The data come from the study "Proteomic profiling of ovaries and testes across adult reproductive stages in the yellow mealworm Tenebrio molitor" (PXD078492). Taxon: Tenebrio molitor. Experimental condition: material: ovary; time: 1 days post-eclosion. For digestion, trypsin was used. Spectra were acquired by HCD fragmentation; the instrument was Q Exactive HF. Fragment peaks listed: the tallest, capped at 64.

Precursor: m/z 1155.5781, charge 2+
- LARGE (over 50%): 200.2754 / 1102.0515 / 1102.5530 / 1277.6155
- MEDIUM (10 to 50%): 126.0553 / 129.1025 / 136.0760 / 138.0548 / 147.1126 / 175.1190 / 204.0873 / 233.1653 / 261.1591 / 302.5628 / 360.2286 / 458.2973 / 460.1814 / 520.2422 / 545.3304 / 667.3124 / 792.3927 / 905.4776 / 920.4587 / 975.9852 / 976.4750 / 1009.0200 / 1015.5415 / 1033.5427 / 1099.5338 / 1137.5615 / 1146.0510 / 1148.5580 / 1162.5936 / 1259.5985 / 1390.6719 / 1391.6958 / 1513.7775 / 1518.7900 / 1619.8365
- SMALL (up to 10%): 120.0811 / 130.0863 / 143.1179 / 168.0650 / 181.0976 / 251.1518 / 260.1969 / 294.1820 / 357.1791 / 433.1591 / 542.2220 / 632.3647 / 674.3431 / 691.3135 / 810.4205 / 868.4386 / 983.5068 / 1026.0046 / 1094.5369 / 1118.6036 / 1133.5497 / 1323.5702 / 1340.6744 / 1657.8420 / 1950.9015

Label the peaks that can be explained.
147.1126 y1, 260.1969 y2, 458.2973 y4, 545.3304 y5, 632.3647 y6, 905.4776 y8, 1148.5580 y11, 1390.6719 y13, 1619.8365 y15, 810.4205 y15(2+), 1950.9015 y18, 975.9852 y18(2+), 261.1591 b2, 360.2286 b3, 792.3927 b7, 920.4587 b8, 1033.5427 b9, 1162.5936 b10, 1277.6155 b11, 1518.7900 b14, 1026.0046 b19(2+), 129.1025 y1-H2O, 130.0863 y1-NH3, 1015.5415 b9-H2O, 1259.5985 b11-H2O, 233.1653 a2, 357.1791 int(DGAL), 433.1591 int(TDDT), 120.0811 immonium F

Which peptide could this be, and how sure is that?
IFVTDDTKIEDGALC(+57.02)SSPTLK - confident, 99%

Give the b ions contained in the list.
b2, b3, b7, b8, b9, b10, b11, b14 and b19.

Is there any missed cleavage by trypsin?
missed=1; after K8.

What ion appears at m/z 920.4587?
mz=920.4587; ion=b8; description=the first 8 residues (IFVTDDTK), charge 1+